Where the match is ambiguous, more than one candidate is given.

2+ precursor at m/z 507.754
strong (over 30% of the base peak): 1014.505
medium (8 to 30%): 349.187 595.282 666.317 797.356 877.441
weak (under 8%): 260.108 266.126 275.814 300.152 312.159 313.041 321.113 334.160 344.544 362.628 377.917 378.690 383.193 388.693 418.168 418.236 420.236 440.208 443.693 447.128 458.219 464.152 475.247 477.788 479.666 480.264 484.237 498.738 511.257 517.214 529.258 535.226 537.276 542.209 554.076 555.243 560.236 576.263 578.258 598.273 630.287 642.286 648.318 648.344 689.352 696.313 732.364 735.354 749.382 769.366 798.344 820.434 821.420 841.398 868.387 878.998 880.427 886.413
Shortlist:
1. HGASMAEIAK	99%
Modified residues: none
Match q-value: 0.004
Protein: Transcriptional regulator TipR (tipR, A0A0H3C6G9)
Position in protein: 39-48
Taxon: Caulobacter vibrioides
Specificity: one end was not made by the enzyme
Stretches of unproven order: S4-A6, E7-I8
Ion assignments: 749.382 y7, 820.434 y8, 877.441 y9, 266.126 b3, 555.243 b6, 797.356 b8, 868.387 b9, 732.364 y7-NH3, 769.366 a8, 1014.505 parent

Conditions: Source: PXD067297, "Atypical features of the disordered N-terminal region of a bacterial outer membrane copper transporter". The sample derives from Caulobacter vibrioides NA1000. Sample conditions: strain: NA1000; medium: PYE. Protein cleavage by trypsin. Acquired on timsTOF Pro.